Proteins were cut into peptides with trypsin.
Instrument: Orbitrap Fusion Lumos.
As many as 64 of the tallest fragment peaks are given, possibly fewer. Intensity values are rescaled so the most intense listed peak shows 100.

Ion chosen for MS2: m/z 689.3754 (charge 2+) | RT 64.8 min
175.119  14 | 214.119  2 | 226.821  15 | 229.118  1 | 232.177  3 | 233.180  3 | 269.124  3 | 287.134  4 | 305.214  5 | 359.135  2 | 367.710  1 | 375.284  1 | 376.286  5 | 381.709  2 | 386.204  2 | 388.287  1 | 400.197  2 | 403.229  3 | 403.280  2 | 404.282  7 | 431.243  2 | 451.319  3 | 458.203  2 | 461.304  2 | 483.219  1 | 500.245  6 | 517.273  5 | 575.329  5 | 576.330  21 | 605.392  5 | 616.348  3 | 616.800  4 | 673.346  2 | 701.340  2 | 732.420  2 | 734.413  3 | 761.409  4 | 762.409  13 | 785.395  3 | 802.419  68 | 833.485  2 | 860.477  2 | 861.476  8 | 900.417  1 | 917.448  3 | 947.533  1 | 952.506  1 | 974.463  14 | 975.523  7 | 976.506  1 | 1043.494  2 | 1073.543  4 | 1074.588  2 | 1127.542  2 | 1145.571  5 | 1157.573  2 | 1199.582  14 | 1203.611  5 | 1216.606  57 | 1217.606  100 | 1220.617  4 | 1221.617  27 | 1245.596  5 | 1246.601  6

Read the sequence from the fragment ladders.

Precursor neutral mass is 1376.736 Da (m/z 689.3754, charge state 2+).

y ladder, read from the C-terminal end, beginning with water plus a proton (19.018):
y1 175.119: +156.101 = R
y3 403.229: +228.110 = possibly D + L/I, or E + V, or M + P
y4 517.273: +114.044 = N
y6 802.419: +285.146 = possibly E + R, or V + W
y7 917.448: +115.029 = D
y8 974.463: +57.015 = G
Taking the last y ion from MH+ leaves 403.28 = V with the terminal +304.21

b ions in order from the N-terminus, measured from a proton (1.007):
b1 404.282: +403.275 = V with the terminal +304.21
b2 461.304: +57.022 = G
b3 576.330: +115.026 = D
b4 762.409: +186.079 = W
b5 861.476: +99.067 = V
b6 975.523: +114.047 = N
b7 1074.588: +99.065 = V
From the last b ion up to MH+ less water: 285.14 = possibly E + R, or V + W

Joining the ladders at b 1074.588 and y 175.119: 129.04 = E

The match is (tmtpro)-VGDWVNVER (calculated mass 1376.737 Da).

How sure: firm
Peak annotations: {"175.119": "y1 +R", "403.229": "y3 +VE", "517.273": "y4 +N", "802.419": "y6 +WV", "917.448": "y7 +D", "974.463": "y8 +G", "404.282": "b1 +(tmtpro)-V", "461.304": "b2 +G", "576.330": "b3 +D", "762.409": "b4 +W", "861.476": "b5 +V", "975.523": "b6 +N", "1074.588": "b7 +V", "287.134": "y2-NH3", "386.204": "y3-NH3", "500.245": "y4-NH3", "785.395": "y6-NH3", "900.417": "y7-NH3", "376.286": "a1", "734.413": "a4", "833.485": "a5", "359.135": "internal GDW", "400.197": "internal WVN", "458.203": "internal GDWV", "305.214": "whole tag"}